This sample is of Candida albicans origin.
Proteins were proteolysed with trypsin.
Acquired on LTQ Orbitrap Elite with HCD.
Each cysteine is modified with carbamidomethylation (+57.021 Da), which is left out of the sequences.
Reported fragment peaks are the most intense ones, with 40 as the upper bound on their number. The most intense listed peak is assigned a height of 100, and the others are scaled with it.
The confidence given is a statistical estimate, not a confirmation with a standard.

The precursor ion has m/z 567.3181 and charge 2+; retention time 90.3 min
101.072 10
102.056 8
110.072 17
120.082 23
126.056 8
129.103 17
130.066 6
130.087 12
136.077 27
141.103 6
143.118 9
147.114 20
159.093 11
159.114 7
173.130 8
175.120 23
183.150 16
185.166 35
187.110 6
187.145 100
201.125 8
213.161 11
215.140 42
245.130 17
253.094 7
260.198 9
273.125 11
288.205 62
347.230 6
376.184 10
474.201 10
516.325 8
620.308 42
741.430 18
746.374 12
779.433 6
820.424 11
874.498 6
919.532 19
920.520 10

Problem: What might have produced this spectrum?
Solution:
- TIVSLPFNDK [almost certain, 99%]

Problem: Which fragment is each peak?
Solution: {"120.082": "imm(F)", "129.103": "y1-H2O", "130.087": "y1-NH3", "147.114": "y1", "187.145": "a2", "215.140": "b2", "376.184": "y3", "474.201": "internal PFND", "620.308": "y5", "820.424": "y7"}

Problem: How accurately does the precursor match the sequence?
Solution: Calculated m/z 567.3137 implies an error of +7.8 ppm.

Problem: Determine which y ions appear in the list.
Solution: y1, y3, y5 and y7.

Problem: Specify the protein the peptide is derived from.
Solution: ER membrane protein complex subunit 2 (CAALFM_C504550WA, A0A1D8PNZ8), residues 257 to 266.

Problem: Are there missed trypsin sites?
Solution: No.